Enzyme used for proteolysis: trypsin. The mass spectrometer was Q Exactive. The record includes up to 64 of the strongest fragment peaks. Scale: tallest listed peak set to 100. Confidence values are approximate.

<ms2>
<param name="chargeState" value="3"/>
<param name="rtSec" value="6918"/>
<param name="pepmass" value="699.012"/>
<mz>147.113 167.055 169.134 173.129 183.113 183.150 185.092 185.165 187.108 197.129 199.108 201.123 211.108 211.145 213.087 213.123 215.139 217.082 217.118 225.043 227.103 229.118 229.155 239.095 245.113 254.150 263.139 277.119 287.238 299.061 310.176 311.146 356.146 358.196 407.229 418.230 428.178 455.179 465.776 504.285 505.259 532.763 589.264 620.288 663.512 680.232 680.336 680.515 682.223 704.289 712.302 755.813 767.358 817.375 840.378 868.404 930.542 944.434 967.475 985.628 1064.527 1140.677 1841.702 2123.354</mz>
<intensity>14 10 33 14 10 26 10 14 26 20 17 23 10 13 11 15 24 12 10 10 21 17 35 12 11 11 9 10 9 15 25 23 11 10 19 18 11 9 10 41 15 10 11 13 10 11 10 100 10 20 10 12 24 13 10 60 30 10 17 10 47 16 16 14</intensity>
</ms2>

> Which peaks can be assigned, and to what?
y1 +K	147.113
y4 +PSS	418.230
y5 +S	505.259
y6 +D	620.288
y7 +F	767.358
y8 +T	868.404
y9 +V	967.475
y10 +P	1064.527
y10 2+	532.763
b2 +DP	213.087
b5 +SGA	428.178
b7 +FE	704.289
b8 +I	817.375
y2-NH3	217.118
a2	185.092
internal PSGAFE	589.264

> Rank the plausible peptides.
* DPSGAFEITLPVTFDSPSSK: high